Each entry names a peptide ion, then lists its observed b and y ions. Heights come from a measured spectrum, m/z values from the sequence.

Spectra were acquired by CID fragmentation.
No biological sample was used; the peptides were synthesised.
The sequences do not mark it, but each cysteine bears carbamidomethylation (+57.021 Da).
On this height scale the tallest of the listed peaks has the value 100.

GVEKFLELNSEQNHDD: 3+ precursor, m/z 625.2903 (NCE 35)
(249.072, 15) "y2+"
(281.155, 3) "b5++"
(286.140, 4) "b3+"
(379.141, 9) "y6++"
(386.131, 7) "y3+"
(402.219, 28) "b7++"
(414.235, 15) "b4+"
(458.761, 24) "b8++"
(479.678, 26) "y8++"
(536.221, 100) "y9++"
(559.298, 58) "b10++"
(561.303, 19) "b5+"
(600.742, 41) "y10++"
(674.387, 27) "b6+"
(687.849, 13) "b12++"
(730.818, 7) "y12++"
(744.870, 11) "b13++"
(757.275, 27) "y6+"
(794.866, 15) "y13++"
(803.430, 63) "b7+"
(813.400, 33) "b14++"
(844.307, 47) "y7+"
(859.387, 31) "y14++"
(870.913, 10) "b15++"
(916.514, 22) "b8+"
(958.350, 14) "y8+"
(1030.557, 10) "b9+"
(1071.434, 6) "y9+"
(1117.589, 7) "b10+"
(1200.476, 1) "y10+"
(1246.631, 7) "b11+"

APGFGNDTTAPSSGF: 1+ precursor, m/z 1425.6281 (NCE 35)
(494.225, 27) "y5+"
(565.262, 9) "y6+"
(659.278, 26) "b7+"
(760.326, 8) "b8+"
(767.357, 5) "y8+"
(861.374, 13) "b9+"
(882.384, 2) "y9+"
(932.411, 100) "b10+"
(996.427, 3) "y10+"
(1053.448, 4) "y11+"
(1116.496, 17) "b12+"
(1200.517, 13) "y12+"
(1203.528, 16) "b13+"
(1257.538, 63) "y13+"
(1260.549, 19) "b14+"
(1354.591, 17) "y14+"

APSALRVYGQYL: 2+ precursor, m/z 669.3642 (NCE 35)
(256.129, 2) "b3+"
(295.165, 45) "y2+"
(327.166, 2) "b4+"
(348.214, 1) "b7++"
(423.224, 3) "y3+"
(429.745, 2) "b8++"
(440.250, 4) "b5+"
(458.256, 1) "b9++"
(480.245, 12) "y4+"
(506.285, 1) "y8++"
(522.285, 27) "b10++"
(585.319, 2) "y10++"
(596.352, 16) "b6+"
(603.817, 100) "b11++"
(633.846, 16) "y11++"
(643.309, 17) "y5+"
(695.420, 28) "b7+"
(742.377, 6) "y6+"
(858.483, 65) "b8+"
(898.478, 12) "y7+"
(915.505, 10) "b9+"
(1011.562, 6) "y8+"
(1043.563, 60) "b10+"
(1082.599, 3) "y9+"
(1169.631, 7) "y10+"
(1206.627, 2) "b11+"
(1266.684, 1) "y11+"

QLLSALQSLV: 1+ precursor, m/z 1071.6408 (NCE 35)
(318.202, 1) "y3+"
(355.234, 3) "b3+"
(442.266, 3) "b4+"
(446.261, 4) "y4+"
(513.303, 14) "b5+"
(559.345, 6) "y5+"
(626.387, 26) "b6+"
(630.382, 2) "y6+"
(717.414, 6) "y7+"
(754.446, 33) "b7+"
(830.498, 8) "y8+"
(841.478, 41) "b8+"
(943.582, 1) "y9+"
(954.562, 100) "b9+"

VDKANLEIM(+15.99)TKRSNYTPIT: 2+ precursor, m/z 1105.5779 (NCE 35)
(330.202, 1) "y3+"
(343.198, 1) "b3+"
(414.235, 2) "b4+"
(431.250, 4) "y4+"
(528.278, 4) "b5+"
(540.296, 1) "y9++"
(566.289, 1) "b10++"
(594.313, 2) "y5+"
(630.337, 1) "b11++"
(641.362, 8) "b6+"
(664.337, 1) "y11++"
(708.356, 1) "y6+"
(708.387, 1) "b12++"
(720.879, 3) "y12++"
(770.404, 13) "b7+"
(785.401, 1) "y13++"
(795.388, 1) "y7+"
(841.943, 1) "y14++"
(883.488, 11) "b8+"
(890.457, 19) "b15++"
(898.964, 10) "y15++"
(934.483, 13) "y16++"
(940.980, 100) "b16++"
(951.489, 24) "y8+"
(989.507, 18) "b17++"
(998.530, 96) "y17++"
(1030.524, 8) "b9+"
(1046.049, 97) "b18++"
(1056.044, 11) "y18++"
(1079.584, 8) "y9+"
(1131.571, 1) "b10+"
(1180.632, 8) "y10+"
(1259.666, 10) "b11+"
(1327.667, 7) "y11+"
(1415.767, 5) "b12+"
(1440.752, 18) "y12+"
(1502.800, 1) "b13+"
(1569.794, 11) "y13+"
(1616.842, 3) "b14+"
(1682.878, 3) "y14+"
(1779.906, 4) "b15+"
(1796.921, 3) "y15+"
(1867.958, 1) "y16+"
(1880.953, 5) "b16+"

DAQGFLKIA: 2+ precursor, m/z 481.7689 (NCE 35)
(187.071, 3) "b2+"
(203.139, 29) "y2+"
(296.197, 1) "y5++"
(315.130, 6) "b3+"
(331.234, 15) "y3+"
(372.151, 5) "b4+"
(380.703, 17) "b7++"
(388.737, 25) "y7++"
(437.245, 54) "b8++"
(444.318, 14) "y4+"
(519.220, 12) "b5+"
(591.386, 6) "y5+"
(632.304, 33) "b6+"
(648.408, 32) "y6+"
(760.399, 100) "b7+"
(776.466, 4) "y7+"
(873.483, 33) "b8+"

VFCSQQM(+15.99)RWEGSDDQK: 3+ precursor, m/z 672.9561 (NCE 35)
(247.144, 6) "b2+"
(253.116, 1) "y4++"
(275.171, 5) "y2+"
(296.632, 1) "y5++"
(325.143, 2) "y6++"
(390.198, 2) "y3+"
(407.175, 7) "b3+"
(482.704, 2) "y8++"
(494.207, 1) "b4+"
(527.234, 3) "b8++"
(560.755, 8) "y9++"
(592.257, 2) "y5+"
(620.273, 9) "b9++"
(622.265, 4) "b5+"
(634.272, 12) "y10++"
(649.279, 15) "y6+"
(684.795, 7) "b10++"
(698.302, 9) "y11++"
(713.306, 3) "b11++"
(750.324, 2) "b6+"
(756.822, 2) "b12++"
(762.331, 5) "y12++"
(778.321, 7) "y7+"
(805.847, 39) "y13++"
(814.335, 3) "b13++"
(871.849, 12) "b14++"
(885.862, 100) "y14++"
(897.359, 2) "b7+"
(959.396, 14) "y15++"
(964.401, 3) "y8+"
(1053.460, 1) "b8+"
(1120.502, 1) "y9+"
(1239.540, 1) "b9+"
(1368.582, 1) "b10+"

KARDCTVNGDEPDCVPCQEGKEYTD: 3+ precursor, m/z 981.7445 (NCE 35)
(316.153, 2) "b5++"
(328.150, 1) "y5++"
(398.156, 2) "y3+"
(416.211, 2) "b7++"
(471.267, 5) "b4+"
(473.232, 3) "b8++"
(527.198, 5) "y4+"
(559.256, 12) "b10++"
(623.778, 5) "b11++"
(631.298, 2) "b5+"
(655.293, 4) "y5+"
(663.288, 4) "y11++"
(672.304, 5) "b12++"
(712.315, 14) "y6+"
(729.818, 30) "b13++"
(732.346, 3) "b6+"
(743.303, 9) "y12++"
(809.833, 10) "b14++"
(831.414, 15) "b7+"
(841.357, 10) "y7+"
(849.343, 22) "y14++"
(859.367, 100) "b15++"
(907.893, 3) "b16++"
(945.457, 24) "b8+"
(969.416, 9) "y8+"
(987.909, 3) "b17++"
(1051.938, 1) "b18++"
(1116.459, 14) "b19++"
(1117.505, 19) "b10+"
(1129.447, 4) "y9+"
(1144.970, 1) "b20++"
(1209.018, 15) "b21++"
(1226.499, 64) "y10+"
(1246.548, 17) "b11+"
(1325.568, 9) "y11+"
(1355.071, 1) "b23++"
(1372.547, 1) "y23++"
(1405.594, 3) "b24++"
(1485.599, 9) "y12+"
(1697.678, 4) "y14+"
(1826.721, 5) "y15+"

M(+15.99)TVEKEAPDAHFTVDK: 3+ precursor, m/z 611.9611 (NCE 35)
(181.108, 1) "y3++"
(249.090, 14) "b2+"
(262.140, 13) "y2+"
(303.152, 1) "b5++"
(305.166, 1) "y5++"
(348.159, 10) "b3+"
(361.208, 8) "y3+"
(367.673, 1) "b6++"
(373.695, 27) "y6++"
(403.192, 3) "b7++"
(409.214, 100) "y7++"
(451.718, 2) "b8++"
(462.256, 19) "y4+"
(466.727, 4) "y8++"
(477.201, 9) "b4+"
(509.232, 2) "b9++"
(515.254, 65) "y9++"
(544.750, 4) "b10++"
(550.772, 88) "y10++"
(605.296, 2) "b5+"
(609.324, 1) "y5+"
(615.293, 3) "y11++"
(679.341, 34) "y12++"
(686.814, 12) "b12++"
(734.339, 37) "b6+"
(737.338, 7) "b13++"
(743.862, 38) "y13++"
(746.383, 24) "y6+"
(786.872, 3) "b14++"
(793.396, 28) "y14++"
(805.376, 28) "b7+"
(817.420, 14) "y7+"
(844.385, 96) "b15++"
(902.429, 1) "b8+"
(932.447, 9) "y8+"
(1017.456, 52) "b9+"
(1029.500, 24) "y9+"
(1088.493, 13) "b10+"
(1100.537, 6) "y10+"
(1225.552, 2) "b11+"
(1229.580, 3) "y11+"
(1357.675, 1) "y12+"